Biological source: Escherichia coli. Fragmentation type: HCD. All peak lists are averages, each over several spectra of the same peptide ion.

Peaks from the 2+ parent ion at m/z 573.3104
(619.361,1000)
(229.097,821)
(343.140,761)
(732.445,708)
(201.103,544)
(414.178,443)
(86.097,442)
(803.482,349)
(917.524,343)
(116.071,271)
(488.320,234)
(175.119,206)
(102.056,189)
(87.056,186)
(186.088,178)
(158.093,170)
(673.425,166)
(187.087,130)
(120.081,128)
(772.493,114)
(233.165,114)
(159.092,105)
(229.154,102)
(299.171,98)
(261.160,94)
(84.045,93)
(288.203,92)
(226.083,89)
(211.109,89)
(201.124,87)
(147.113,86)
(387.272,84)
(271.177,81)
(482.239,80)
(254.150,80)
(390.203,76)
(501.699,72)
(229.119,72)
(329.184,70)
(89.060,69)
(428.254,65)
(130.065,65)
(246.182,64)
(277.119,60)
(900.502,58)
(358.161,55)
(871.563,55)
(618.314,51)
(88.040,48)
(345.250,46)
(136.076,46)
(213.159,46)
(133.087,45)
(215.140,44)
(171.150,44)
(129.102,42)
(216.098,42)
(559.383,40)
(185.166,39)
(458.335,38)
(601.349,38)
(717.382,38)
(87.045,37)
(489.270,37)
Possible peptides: {"(ac)-WNAIMTVLR": 0.99}
Elemental formula: C52H84N14O13S
Monoisotopic mass: 1144.6063 Da
Matched intensity: 69%
Cleavages seen: 8 of 8
Organism: Escherichia coli
Labelled peaks:
- imm L/I, 86.097
- imm N, 87.056
- y1-17, 158.093
- imm W, 159.092
- y1, 175.119
- int(VL-28), 185.166
- int(NA), 186.088
- a1, 201.103
- int(TV), 201.124
- int(VL), 213.159
- b1, 229.097
- y2-17, 271.177
- y2, 288.203
- int(NAI), 299.171
- b2, 343.140
- y3, 387.272
- b3, 414.178
- y4, 488.320
- y5-18, 601.349
- y5, 619.361
- y6, 732.445
- y7, 803.482
- y8-17, 900.502
- y8, 917.524